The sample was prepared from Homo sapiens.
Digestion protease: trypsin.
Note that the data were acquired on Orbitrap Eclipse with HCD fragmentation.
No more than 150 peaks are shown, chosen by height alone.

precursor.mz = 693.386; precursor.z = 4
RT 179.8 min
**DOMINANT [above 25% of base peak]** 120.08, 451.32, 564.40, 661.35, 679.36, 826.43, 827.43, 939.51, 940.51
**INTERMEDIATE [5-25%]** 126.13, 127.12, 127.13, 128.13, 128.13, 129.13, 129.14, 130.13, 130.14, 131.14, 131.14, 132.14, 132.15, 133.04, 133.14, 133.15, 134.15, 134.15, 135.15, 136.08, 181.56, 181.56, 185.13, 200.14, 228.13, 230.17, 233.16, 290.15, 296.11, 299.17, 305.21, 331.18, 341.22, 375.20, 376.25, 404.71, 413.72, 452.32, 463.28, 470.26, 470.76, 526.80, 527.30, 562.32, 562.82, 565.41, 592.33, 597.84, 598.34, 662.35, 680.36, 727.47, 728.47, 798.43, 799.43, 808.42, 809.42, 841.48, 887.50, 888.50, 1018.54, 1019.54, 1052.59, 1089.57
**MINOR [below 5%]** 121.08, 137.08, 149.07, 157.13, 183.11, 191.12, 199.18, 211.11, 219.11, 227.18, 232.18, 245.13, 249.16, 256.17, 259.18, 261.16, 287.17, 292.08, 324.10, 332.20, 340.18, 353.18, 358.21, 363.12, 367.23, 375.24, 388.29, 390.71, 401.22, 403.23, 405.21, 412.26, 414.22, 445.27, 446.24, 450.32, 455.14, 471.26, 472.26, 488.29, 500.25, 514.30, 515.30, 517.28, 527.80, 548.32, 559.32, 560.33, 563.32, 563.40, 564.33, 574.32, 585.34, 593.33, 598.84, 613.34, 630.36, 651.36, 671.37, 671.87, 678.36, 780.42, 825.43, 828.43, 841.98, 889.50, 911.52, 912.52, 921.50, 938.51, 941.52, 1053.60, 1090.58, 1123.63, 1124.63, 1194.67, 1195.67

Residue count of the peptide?
Peptide length = 19 residues.

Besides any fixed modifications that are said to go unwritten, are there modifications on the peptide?
Reportable modification: yes; a TMTpro tag on the N-terminus, carbamidomethylation on C16 and a TMTpro tag on K19.

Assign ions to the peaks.
| m/z | ion |
|---|---|
| 451.32 | y1 |
| 564.40 | y2 |
| 727.47 | y3 |
| 887.50 | y4 |
| 1018.54 | y5 |
| 1089.57 | y6 |
| 376.25 | b1 |
| 463.28 | b2 |
| 592.33 | b3 |
| 679.36 | b4 |
| 826.43 | b5 |
| 939.51 | b6 |
| 1052.59 | b7 |
| 1123.63 | b8 |
| 1194.67 | b9 |
| 780.42 | y10-NH3 2+ |
| 445.27 | b2-H2O |
| 574.32 | b3-H2O |
| 661.35 | b4-H2O |
| 808.42 | b5-H2O |
| 921.50 | b6-H2O |
| 564.33 | a3 |
| 651.36 | a4 |
| 798.43 | a5 |
| 911.52 | a6 |
| 157.13 | internal-LA-CO |
| 185.13 | internal-LA |
| 191.12 | internal-AF-CO |
| 199.18 | internal-LL-CO |
| 200.14 | internal-LN-CO |
| 219.11 | internal-AF |
| 227.18 | internal-LL |
| 228.13 | internal-LN |
| 233.16 | internal-FL-CO |
| 256.17 | internal-LAA |
| 261.16 | internal-FL |
| 290.15 | internal-AAF |
| 292.08 | internal-MC[Carbamidomethyl] |
| 296.11 | internal-C[Carbamidomethyl]Y-CO |
| 299.17 | internal-NLA |
| 324.10 | internal-C[Carbamidomethyl]Y |
| 332.20 | internal-AFL |
| 341.22 | internal-LNL |
| 363.12 | internal-AMC[Carbamidomethyl] |
| 375.20 | internal-FLN |
| 403.23 | internal-LAAF |
| 412.26 | internal-LNLA |
| 446.24 | internal-AFLN |
| 455.14 | internal-MC[Carbamidomethyl]Y |
| 488.29 | internal-FLNL |
| 120.08 | imm F |
| 133.04 | imm C(cam) |
| 136.08 | imm Y |
| 305.21 | intact tag |
| 126.13 | reporter ion |
| 127.12 | reporter ion |
| 127.13 | reporter ion |
| 128.13 | reporter ion |
| 128.13 | reporter ion |
| 129.13 | reporter ion |
| 129.14 | reporter ion |
| 130.13 | reporter ion |
| 130.14 | reporter ion |
| 131.14 | reporter ion |
| 131.14 | reporter ion |
| 132.14 | reporter ion |
| 132.15 | reporter ion |
| 133.14 | reporter ion |
| 133.15 | reporter ion |
| 134.15 | reporter ion |
| 134.15 | reporter ion |
| 135.15 | reporter ion |
| 121.08 | imm F M+1 |
| 137.08 | imm Y M+1 |
| 452.32 | y1 M+1 |
| 565.41 | y2 M+1 |
| 593.33 | b3 M+1 |
| 662.35 | b4-H2O M+1 |
| 680.36 | b4 M+1 |
| 728.47 | y3 M+1 |
| 799.43 | a5 M+1 |
| 809.42 | b5-H2O M+1 |
| 827.43 | b5 M+1 |
| 828.43 | b5 M+2 |
| 888.50 | y4 M+1 |
| 889.50 | y4 M+2 |
| 912.52 | a6 M+1 |
| 940.51 | b6 M+1 |
| 941.52 | b6 M+2 |
| 1019.54 | y5 M+1 |
| 1053.60 | b7 M+1 |
| 1090.58 | y6 M+1 |
| 1124.63 | b8 M+1 |
| 1195.67 | b9 M+1 |

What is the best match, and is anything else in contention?
[TMTpro]-ASESFLLAAFLNLAMC[Carbamidomethyl]YLK[TMTpro] [99%]

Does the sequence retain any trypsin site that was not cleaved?
Count: 0.

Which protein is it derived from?
Peptidyl-prolyl cis-trans isomerase FKBP5 (FKBP5, Q13451), residues 311 to 329.